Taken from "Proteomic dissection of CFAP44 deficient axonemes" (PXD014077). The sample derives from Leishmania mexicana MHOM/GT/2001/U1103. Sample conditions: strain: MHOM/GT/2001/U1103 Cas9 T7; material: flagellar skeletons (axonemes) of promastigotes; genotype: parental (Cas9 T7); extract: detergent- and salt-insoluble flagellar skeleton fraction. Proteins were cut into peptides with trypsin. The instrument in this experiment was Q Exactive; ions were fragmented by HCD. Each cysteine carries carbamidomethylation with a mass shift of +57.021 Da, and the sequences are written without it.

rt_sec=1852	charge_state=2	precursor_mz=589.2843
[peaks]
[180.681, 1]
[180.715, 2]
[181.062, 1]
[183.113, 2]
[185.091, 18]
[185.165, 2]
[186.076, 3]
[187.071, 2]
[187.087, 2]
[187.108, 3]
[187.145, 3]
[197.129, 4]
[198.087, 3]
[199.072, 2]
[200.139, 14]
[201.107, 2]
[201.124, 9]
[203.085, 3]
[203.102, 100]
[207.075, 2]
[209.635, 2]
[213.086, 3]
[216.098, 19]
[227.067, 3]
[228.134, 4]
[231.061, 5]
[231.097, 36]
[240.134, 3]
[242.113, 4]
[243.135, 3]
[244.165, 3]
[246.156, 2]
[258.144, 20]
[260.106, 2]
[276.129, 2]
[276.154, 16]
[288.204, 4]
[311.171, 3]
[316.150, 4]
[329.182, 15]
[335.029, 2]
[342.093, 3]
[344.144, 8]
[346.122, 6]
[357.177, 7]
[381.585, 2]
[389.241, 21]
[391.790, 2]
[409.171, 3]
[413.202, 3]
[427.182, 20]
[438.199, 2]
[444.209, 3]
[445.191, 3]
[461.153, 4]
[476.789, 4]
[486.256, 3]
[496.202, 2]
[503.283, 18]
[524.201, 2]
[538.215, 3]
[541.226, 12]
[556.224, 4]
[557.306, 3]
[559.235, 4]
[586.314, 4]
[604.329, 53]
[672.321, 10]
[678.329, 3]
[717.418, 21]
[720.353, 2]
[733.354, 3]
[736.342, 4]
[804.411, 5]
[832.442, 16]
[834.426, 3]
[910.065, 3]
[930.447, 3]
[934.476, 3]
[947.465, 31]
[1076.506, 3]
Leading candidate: TEDDITNLEK
Est. probability: 99%
Alternatives: none close
Modified residues: none
Elemental formula: C48H80N12O22
Matched intensity: 70%
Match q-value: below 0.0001
Organism: Leishmania mexicana
Peak assignments:
- a_2, 203.102
- y_5, 604.329
- b_2, 231.097
- y_8, 947.465
- y_3, 389.241
- y_6, 717.418
- y_2-H2O, 258.144
- TN internal, 216.098
- y_4, 503.283
- y_7, 832.442
- y_2, 276.154
- ITN internal, 329.182
- NL-CO internal, 200.139
- DDI internal, 344.144
- NLE internal, 357.177
- b_3, 346.122
- DD internal, 231.061
- b_5-H2O, 556.224
- NL internal, 228.134
- y_5-H2O, 586.314
- b_4, 461.153
- y_4-NH3, 486.256
- b_2-H2O, 213.086
- DITN internal, 444.209
- TN-H2O internal, 198.087
- y_8-NH3, 930.447
- LE internal, 243.135
- DDIT internal, 445.191
- y_9, 1076.506
- ITN-H2O internal, 311.171